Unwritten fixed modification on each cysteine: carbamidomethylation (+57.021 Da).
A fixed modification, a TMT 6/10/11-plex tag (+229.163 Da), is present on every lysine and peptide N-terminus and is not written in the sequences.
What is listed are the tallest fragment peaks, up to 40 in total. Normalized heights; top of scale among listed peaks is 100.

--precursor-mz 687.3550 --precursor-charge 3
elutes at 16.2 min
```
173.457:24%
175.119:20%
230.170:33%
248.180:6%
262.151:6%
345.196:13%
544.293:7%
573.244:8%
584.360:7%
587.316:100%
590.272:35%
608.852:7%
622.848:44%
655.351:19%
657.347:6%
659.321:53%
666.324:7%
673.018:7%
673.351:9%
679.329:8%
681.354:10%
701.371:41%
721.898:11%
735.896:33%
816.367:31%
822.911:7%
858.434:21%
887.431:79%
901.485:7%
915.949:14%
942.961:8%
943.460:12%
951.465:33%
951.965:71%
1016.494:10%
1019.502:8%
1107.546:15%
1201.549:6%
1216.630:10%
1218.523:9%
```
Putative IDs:
1. DAGADLDKPEPTCGR [very strong]
Precursor error: +1.1 ppm | Protein: NF-kappa-B inhibitor beta (NFKBIB, Q15653) | Species: Homo sapiens | Order not fixed by the main ion series: G3-A4, L6-D7, P9-E10, P11-G14
Matched peaks:
* 587.316 = y8++
* 887.431 = b7+
* 659.321 = b5+
* 622.848 = b8++
* 701.371 = y10++
* 590.272 = y5+
* 230.170 = tag ion
* 735.896 = b10++
* 816.367 = y7+
* 858.434 = y14++
* 175.119 = y1+
* 345.196 = b1+
* 681.354 = precursor-H2O+++
* 573.244 = y5-NH3+
* 544.293 = b4+
* 584.360 = int. KPE
* 822.911 = y13++

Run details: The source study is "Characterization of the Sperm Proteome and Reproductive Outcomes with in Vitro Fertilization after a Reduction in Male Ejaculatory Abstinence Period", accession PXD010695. Sample organism: Homo sapiens. Proteins were proteolysed with trypsin. These are HCD spectra acquired on Orbitrap Fusion.